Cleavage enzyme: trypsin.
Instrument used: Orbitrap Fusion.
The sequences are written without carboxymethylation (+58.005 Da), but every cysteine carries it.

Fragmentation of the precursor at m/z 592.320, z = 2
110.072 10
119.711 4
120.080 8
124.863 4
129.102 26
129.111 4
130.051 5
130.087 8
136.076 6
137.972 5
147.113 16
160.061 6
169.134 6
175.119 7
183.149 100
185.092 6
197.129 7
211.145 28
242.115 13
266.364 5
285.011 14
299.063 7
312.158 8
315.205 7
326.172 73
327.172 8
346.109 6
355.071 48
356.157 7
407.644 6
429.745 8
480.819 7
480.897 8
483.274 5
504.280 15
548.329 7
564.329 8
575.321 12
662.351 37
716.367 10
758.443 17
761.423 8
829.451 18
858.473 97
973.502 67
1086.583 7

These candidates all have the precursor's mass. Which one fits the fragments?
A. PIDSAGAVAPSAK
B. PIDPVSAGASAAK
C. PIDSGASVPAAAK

B, that is, PIDPVSAGASAAK. A count of matched b and y ions gives 7 for A, 11 for B and 7 for C.

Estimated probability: 0.99
Fragment assignments: 147.113 y1 +K | 504.280 y6 | 575.321 y7 +A | 662.351 y8 +S | 761.423 y9 +V | 858.473 y10 +P | 429.745 y10++ | 973.502 y11 +D | 1086.583 y12 +I | 211.145 b2 +PI | 326.172 b3 +D | 129.102 y1-H2O | 130.087 y1-NH3 | 183.149 a2 | 169.134 internal PV-CO | 197.129 internal PV | 312.158 internal DPV